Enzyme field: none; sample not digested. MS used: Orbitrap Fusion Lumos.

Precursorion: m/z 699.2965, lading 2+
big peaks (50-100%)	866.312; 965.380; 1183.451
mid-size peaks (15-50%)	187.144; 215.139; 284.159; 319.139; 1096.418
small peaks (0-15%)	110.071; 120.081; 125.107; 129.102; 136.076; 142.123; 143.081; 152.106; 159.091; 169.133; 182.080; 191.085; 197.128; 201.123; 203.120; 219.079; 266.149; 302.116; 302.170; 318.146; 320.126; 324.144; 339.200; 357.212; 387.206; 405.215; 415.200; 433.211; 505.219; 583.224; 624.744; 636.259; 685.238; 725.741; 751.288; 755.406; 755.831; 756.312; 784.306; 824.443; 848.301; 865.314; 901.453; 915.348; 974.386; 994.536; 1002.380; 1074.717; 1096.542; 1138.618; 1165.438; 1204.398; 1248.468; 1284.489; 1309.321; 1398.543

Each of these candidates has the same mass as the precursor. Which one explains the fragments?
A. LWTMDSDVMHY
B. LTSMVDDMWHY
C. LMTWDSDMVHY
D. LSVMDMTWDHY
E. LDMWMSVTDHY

The answer is LTSMVDDMWHY, option B. Matched b and y ions by option: 3 for A, 13 for B, 3 for C, 4 for D and 3 for E.

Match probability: 0.99
Peak assignments: 1183.451 [y9], 866.312 [y6], 965.380 [y7], 187.144 [a2], 1096.418 [y8], 319.139 [y2], 215.139 [b2], 284.159 [b3-H2O], 1284.489 [y10], 751.288 [y5], 505.219 [y3], 136.076 [Y immonium], 191.085 [SM-CO internal], 197.128 [b2-H2O], 636.259 [y4], 1165.438 [y9-H2O], 110.071 [H immonium], 219.079 [SM internal], 302.170 [b3], 302.116 [TSM-H2O internal], 433.211 [b4], 159.091 [W immonium], 318.146 [SMV internal], 182.080 [y1], 583.224 [y9-H2O^2], 415.200 [b4-H2O], 848.301 [y6-H2O], 324.144 [WH internal], 320.126 [TSM internal], 405.215 [a4]